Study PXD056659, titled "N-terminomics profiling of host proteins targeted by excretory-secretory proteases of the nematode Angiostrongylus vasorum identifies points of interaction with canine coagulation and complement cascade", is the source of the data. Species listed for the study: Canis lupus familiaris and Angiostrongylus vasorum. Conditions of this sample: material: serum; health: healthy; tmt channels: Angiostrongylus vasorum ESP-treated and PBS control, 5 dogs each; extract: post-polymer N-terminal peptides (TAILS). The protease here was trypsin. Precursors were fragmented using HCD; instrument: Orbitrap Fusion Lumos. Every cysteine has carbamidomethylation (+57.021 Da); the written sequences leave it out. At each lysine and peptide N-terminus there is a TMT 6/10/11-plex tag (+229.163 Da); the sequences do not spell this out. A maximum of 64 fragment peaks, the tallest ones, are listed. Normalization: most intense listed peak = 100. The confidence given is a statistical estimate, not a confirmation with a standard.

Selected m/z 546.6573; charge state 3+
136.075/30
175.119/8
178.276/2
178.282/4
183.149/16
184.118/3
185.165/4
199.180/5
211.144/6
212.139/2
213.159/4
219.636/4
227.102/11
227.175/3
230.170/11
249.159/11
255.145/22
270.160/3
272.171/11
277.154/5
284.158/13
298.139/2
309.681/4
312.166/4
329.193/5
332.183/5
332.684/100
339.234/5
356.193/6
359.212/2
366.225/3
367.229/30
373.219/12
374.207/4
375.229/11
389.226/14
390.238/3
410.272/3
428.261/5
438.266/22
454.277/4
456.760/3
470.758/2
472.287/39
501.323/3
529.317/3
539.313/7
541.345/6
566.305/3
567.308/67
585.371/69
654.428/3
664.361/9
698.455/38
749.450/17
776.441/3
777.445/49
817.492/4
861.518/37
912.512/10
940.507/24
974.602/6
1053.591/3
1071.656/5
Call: HAEPLYILVTPR
ID confidence: almost certain
Calculated monoisotopic mass: 1636.9504 Da; Cleavages seen: 11 of 11; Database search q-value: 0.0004; Protein: Complement C3 (LOC484960, A0A8C0P4C6); Residues: 20-31; Residues whose order the peaks leave open: none
Peak identities: 175.119 = y1, 272.171 = y2, 373.219 = y3, 472.287 = y4, 585.371 = y5, 698.455 = y6, 861.518 = y7, 974.602 = y8, 1071.656 = y9, 367.229 = b1, 184.118 = b1^2+, 438.266 = b2, 219.636 = b2^2+, 567.308 = b3, 284.158 = b3^2+, 664.361 = b4, 332.684 = b4^2+, 777.445 = b5, 389.226 = b5^2+, 940.507 = b6, 470.758 = b6^2+, 1053.591 = b7, 255.145 = y2-NH3, 356.193 = y3-NH3, 454.277 = y4-H2O, 339.234 = a1, 410.272 = a2, 539.313 = a3, 749.450 = a5, 912.512 = a6, 183.149 = internal-PL-CO, 185.165 = internal-LV-CO, 199.180 = internal-IL-CO, 211.144 = internal-PL, 213.159 = internal-LV, 227.102 = internal-EP, 227.175 = internal-IL, 249.159 = internal-LY-CO, 277.154 = internal-LY, 298.139 = internal-AEP, 374.207 = internal-PLY, 390.238 = internal-LYI, 136.075 = immonium Y, 230.170 = intact tag